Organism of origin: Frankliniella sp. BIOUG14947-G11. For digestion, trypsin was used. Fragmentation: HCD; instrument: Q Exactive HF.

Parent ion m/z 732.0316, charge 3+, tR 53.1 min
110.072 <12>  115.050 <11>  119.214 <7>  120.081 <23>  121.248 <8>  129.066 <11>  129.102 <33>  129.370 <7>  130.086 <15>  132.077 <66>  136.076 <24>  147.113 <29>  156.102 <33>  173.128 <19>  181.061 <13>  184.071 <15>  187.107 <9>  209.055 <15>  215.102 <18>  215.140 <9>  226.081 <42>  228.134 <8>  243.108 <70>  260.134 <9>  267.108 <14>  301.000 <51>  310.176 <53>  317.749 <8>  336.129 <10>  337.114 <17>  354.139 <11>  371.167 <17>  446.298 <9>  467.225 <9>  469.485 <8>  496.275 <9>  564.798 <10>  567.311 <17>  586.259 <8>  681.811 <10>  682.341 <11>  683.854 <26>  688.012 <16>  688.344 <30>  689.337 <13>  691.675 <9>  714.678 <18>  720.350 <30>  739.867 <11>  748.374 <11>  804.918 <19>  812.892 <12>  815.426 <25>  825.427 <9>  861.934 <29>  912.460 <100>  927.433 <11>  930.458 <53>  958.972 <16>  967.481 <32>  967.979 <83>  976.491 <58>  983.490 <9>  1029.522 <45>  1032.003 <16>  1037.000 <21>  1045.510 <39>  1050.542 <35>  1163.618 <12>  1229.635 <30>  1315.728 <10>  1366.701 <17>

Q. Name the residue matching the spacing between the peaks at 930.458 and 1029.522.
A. The two peaks differ by 99.064; this matches valine (V), residue mass 99.068.

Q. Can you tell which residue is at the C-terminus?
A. K, that is, lysine.

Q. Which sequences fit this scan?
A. NQQTNIEHK[Lactyl]VDTFASVYK 0.90

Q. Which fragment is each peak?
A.
- 147.113: y1
- 310.176: y2
- 496.275: y4
- 567.311: y5
- 815.426: y7
- 930.458: y8
- 1029.522: y9
- 1229.635: y10
- 1366.701: y11
- 683.854: y11^2+
- 748.374: y12^2+
- 804.918: y13^2+
- 861.934: y14^2+
- 912.460: y15^2+
- 976.491: y16^2+
- 243.108: b2
- 371.167: b3
- 586.259: b5
- 129.102: y1-H2O
- 130.086: y1-NH3
- 739.867: y12-NH3^2+
- 967.481: y16-H2O^2+
- 967.979: y16-NH3^2+
- 1032.003: y17-NH3^2+
- 226.081: b2-NH3
- 354.139: b3-NH3
- 681.811: b11-NH3^2+
- 187.107: int SV
- 215.102: int VD
- 228.134: int NI
- 267.108: int EH
- 467.225: int EHK[Lactyl]
- 110.072: immonium H
- 120.081: immonium F
- 136.076: immonium Y